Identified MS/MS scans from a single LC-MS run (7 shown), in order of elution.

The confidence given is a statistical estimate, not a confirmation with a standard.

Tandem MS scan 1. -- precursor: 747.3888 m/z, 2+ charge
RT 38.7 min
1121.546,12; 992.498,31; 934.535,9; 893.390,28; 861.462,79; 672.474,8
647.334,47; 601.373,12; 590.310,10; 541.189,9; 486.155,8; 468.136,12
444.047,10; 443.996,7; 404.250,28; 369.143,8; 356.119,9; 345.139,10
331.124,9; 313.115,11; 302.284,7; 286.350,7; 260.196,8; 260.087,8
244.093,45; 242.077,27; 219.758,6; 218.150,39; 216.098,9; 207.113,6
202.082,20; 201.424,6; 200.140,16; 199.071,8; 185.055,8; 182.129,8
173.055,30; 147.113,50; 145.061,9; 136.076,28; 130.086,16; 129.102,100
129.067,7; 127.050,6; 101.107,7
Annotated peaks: 101.107 a1, 129.102 y1-H2O, 130.086 y1-NH3, 136.076 imm(Y), 147.113 y1, 182.129 b2-H2O, 200.140 b2, 260.196 y2, 345.139 int. ETN, 601.373 y5, 893.390 b8
Sequence: KAYADETNPMLLK
How sure: fairly high
Cleavages seen: 4 of 12
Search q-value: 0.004
Another precursor seems to contribute: DGSNEMLTGGESVAK (2+), giving 173.055 b2, 218.150 y2, 260.087 b3, 404.250 y4, 590.310 y6, 647.334 y7, 861.462 y9, 1121.546 y11

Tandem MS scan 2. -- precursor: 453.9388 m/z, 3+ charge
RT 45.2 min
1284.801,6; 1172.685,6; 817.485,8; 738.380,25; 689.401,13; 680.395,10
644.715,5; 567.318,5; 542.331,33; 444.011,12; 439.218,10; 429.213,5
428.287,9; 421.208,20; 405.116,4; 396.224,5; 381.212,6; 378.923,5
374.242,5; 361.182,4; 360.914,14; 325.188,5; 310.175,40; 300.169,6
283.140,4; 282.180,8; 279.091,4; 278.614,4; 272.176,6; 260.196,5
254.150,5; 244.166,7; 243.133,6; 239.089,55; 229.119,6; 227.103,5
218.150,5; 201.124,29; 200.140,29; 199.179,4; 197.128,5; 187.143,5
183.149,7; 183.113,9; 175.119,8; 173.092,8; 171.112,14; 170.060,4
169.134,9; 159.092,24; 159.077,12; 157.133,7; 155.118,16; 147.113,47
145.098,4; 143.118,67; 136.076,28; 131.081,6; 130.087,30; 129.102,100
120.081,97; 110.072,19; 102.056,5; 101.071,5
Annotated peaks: 120.081 imm(F), 129.102 y1-H2O, 130.087 y1-NH3, 131.081 a2, 147.113 y1, 159.077 b2, 244.166 a3, 254.150 b3-H2O, 260.196 y2, 283.140 int. PAN, 374.242 y3, 396.224 int. PANL, 542.331 y5, 689.401 y6
Sequence: TGITAVKFPANLK
How sure: high
Cleavages seen: 6 of 12
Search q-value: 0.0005
Protein: Leucine-rich repeat domain-containing protein (TPHV1_40043, A0A0B7GZZ6)

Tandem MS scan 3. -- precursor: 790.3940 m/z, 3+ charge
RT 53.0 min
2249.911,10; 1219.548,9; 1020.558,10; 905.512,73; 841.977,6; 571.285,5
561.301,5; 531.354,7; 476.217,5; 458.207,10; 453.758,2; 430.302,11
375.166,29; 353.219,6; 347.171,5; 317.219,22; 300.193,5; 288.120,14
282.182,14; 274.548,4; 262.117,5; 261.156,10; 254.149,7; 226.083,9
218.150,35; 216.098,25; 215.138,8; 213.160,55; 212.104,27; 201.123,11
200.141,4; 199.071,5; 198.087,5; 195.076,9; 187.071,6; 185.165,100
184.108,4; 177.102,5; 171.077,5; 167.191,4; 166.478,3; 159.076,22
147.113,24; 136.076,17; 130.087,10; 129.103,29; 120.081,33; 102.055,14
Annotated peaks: 102.055 imm(E), 120.081 imm(F), 129.103 y1-H2O, 130.087 y1-NH3, 136.076 imm(Y), 147.113 y1, 159.076 int. SA, 184.108 int. NP-CO, 185.165 a2, 187.071 int. EG, 198.087 int. NT-H2O, 200.141 y2-H2O, 201.123 y2-NH3, 212.104 int. NP, 213.160 b2, 215.138 int. TL, 216.098 int. NT, 218.150 y2, 262.117 int. FN, 282.182 b3-H2O, 288.120 int. SAE, 300.193 b3, 317.219 y3, 353.219 b4-H2O, 375.166 int. PNY, 430.302 y4, 476.217 int. PNYT, 531.354 y5, 905.512 y8
Sequence: VLSAEGFNTSTNENPNYTLVAK
How sure: fairly high
Cleavages seen: 8 of 21
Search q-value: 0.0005
Protein: Lipoprotein LPP20-like domain-containing protein (FUT82_13785, A0A0B7GUR4)

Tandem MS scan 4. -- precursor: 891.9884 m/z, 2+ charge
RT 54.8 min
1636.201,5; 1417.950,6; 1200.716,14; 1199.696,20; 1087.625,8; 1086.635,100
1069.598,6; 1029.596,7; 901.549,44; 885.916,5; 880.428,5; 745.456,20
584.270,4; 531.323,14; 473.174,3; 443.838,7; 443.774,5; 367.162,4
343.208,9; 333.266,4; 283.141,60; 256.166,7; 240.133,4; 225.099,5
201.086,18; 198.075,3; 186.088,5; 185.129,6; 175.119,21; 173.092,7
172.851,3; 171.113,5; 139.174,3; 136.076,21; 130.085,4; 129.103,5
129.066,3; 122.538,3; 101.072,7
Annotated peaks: 101.072 imm(Q), 171.113 int. IG, 173.092 a2, 175.119 y1, 186.088 int. GQ, 201.086 b2, 283.141 int. PGQ, 531.323 y5, 584.270 b6, 745.456 y7, 901.549 y9, 1029.596 y10, 1069.598 y11-NH3, 1086.635 y11, 1199.696 y12
Sequence: AETPGQIGQGVTIGSIVR
How sure: fairly high
Cleavages seen: 8 of 17
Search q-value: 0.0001
Protein: Flagellar hook-associated protein 1 (flgK, A0A0B7GSY7)

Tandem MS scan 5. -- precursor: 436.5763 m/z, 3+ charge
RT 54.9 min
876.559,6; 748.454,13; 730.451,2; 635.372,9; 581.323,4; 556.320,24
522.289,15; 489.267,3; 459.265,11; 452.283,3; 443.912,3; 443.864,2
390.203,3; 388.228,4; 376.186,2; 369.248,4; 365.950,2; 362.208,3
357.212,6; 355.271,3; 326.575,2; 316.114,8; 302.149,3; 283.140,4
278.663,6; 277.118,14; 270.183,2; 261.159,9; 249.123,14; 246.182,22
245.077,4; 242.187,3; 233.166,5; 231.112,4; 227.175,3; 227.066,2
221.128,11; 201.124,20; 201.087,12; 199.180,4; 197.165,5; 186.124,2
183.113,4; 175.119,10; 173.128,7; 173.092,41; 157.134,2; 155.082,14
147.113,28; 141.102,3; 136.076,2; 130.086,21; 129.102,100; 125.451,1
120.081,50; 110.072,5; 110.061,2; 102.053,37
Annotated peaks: 120.081 imm(F), 175.119 y1, 221.128 a2, 231.112 b2-H2O, 249.123 b2, 278.663 y5^2, 283.140 int. PAN, 362.208 b3, 388.228 y3, 459.265 y4, 556.320 y5
Sequence: TFIAFTAPANVR
How sure: high
Cleavages seen: 6 of 11
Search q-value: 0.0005
Another precursor seems to contribute: AEDIKLIFEVK (3+), giving 147.113 y1, 201.087 b2, 246.182 y2, 316.114 b3, 522.289 y4, 635.372 y5, 876.559 y7

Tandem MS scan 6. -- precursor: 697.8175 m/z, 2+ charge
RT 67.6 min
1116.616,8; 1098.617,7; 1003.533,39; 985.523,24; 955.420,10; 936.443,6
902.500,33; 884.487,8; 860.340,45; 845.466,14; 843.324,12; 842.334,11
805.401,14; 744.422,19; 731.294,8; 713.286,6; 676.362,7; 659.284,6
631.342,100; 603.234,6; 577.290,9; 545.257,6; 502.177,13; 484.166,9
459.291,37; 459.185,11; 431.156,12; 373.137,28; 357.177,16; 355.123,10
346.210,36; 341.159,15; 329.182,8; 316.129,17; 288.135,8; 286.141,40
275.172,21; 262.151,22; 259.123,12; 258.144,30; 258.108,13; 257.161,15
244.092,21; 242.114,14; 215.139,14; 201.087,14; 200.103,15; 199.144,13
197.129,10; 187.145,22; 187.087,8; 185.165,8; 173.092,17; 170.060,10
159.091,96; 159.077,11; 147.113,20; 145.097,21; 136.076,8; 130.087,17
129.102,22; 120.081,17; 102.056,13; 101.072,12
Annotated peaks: 101.072 imm(Q), 102.056 imm(E), 120.081 imm(F), 262.151 y2, 459.185 b4, 577.290 y5, 676.362 y6, 805.401 y7, 936.443 y8
Sequence: [Gln->pyro-Glu]-QFAEMEVVTDSR
How sure: fairly high
Cleavages seen: 5 of 11
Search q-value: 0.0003
Protein: Transcription termination/antitermination protein NusA (nusA, A0A0B7GWF1)

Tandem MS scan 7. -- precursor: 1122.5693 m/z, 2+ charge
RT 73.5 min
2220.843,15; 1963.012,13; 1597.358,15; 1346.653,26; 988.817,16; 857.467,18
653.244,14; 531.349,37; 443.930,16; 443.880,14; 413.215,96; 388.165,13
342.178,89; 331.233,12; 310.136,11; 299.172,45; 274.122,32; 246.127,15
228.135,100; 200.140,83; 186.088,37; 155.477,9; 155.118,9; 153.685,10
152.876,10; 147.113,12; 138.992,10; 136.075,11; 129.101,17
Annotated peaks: 129.101 y1-H2O, 136.075 imm(Y), 147.113 y1, 186.088 int. NA, 200.140 a2, 228.135 b2, 246.127 int. IC[Carbamidomethyl]-CO, 274.122 int. IC[Carbamidomethyl], 299.172 int. INA, 331.233 y3, 342.178 b3, 413.215 b4, 531.349 y5, 857.467 y7, 1346.653 y12
Sequence: NINAIC[Carbamidomethyl]IVSTDADYYSLALK
How sure: fairly high
Cleavages seen: 8 of 19
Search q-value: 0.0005
Protein: NYN domain-containing protein (FUT82_03675, A0A0B7GZI4)

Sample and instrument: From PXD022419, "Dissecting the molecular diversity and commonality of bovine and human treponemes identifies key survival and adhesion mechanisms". The sample: material: cell pellet. The digesting enzyme was trypsin. Recorded on Q Exactive.